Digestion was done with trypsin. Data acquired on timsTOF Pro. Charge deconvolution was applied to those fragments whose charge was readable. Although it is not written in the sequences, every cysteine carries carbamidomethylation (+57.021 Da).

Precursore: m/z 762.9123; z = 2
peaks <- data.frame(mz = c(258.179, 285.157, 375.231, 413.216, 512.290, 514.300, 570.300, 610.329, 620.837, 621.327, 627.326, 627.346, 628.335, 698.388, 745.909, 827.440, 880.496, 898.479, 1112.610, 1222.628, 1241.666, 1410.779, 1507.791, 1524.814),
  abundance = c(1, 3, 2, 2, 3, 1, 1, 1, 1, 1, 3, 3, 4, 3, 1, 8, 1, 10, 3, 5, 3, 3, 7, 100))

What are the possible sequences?
NGLQK[hydroxyisobutyryl]ASLDHTVR 90%

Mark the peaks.
512.290,y4
627.326,y5
827.440,y7
898.479,y8
1112.610,y9
620.837,y10 2+
1410.779,y12
285.157,b3
413.216,b4
627.346,b5
698.388,b6
610.329,b5-NH3
880.496,b8-H2O
1524.814,prec